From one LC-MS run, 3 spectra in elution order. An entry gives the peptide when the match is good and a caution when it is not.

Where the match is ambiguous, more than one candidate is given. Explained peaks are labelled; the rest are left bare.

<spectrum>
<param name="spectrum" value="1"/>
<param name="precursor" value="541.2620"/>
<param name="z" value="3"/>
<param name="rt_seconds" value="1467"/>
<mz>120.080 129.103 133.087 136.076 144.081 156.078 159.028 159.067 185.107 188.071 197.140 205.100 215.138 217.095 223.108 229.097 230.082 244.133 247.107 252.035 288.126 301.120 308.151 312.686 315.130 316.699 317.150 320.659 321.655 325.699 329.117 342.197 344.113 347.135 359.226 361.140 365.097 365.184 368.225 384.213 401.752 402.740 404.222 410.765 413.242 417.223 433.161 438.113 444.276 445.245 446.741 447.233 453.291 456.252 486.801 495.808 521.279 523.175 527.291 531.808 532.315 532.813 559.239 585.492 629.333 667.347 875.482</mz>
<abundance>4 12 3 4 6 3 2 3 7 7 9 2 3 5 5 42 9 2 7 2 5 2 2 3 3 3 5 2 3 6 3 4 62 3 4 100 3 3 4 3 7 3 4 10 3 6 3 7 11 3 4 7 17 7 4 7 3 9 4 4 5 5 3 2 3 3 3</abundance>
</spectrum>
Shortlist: unknown

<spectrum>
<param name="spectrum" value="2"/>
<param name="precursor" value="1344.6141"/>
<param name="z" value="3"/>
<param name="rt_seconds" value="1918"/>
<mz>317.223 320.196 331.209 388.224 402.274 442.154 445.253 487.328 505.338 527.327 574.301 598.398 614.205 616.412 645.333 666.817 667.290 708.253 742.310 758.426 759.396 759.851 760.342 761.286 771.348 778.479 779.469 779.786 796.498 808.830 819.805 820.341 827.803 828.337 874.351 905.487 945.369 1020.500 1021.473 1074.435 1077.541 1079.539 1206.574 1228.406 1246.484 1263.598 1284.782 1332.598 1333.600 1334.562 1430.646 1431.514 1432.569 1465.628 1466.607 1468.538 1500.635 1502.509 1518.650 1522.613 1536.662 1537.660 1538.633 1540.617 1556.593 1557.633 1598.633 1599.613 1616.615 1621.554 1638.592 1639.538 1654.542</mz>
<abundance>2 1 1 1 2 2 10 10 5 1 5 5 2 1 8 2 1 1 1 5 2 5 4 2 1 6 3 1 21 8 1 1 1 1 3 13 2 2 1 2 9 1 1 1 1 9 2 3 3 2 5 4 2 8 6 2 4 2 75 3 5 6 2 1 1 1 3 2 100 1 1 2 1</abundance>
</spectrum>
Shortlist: unknown

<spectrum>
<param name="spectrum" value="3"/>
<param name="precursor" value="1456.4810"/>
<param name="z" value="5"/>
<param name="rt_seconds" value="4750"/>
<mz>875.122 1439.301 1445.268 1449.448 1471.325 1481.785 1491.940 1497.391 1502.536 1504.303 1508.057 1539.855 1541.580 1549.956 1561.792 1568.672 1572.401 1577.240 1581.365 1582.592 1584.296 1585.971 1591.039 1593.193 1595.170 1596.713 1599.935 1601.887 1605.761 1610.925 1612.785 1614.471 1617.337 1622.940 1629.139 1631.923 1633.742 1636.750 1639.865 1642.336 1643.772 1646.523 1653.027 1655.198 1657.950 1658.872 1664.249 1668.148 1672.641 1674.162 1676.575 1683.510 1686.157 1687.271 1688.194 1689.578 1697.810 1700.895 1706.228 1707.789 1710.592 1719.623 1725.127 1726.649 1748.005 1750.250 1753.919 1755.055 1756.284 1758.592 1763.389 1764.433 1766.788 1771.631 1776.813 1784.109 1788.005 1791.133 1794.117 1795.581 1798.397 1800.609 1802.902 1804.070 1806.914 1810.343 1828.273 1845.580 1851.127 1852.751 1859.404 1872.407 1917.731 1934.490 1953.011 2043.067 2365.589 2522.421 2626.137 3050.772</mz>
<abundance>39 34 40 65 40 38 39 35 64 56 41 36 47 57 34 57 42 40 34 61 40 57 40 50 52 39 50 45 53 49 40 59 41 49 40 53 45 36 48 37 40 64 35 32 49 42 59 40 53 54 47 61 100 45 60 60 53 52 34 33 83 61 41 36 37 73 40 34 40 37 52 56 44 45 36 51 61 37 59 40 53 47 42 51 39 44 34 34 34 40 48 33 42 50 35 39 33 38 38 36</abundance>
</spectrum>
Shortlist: unassigned

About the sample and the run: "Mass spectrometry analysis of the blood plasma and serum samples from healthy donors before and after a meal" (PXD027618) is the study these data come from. This sample is of Homo sapiens origin. Sample details: material: blood serum; clinical group: healthy; extract: endogenous peptides (below 10 kDa ultrafiltrate, C18 desalted). No digest: the peptides were measured without adding a protease. Instrument | Q Exactive HF.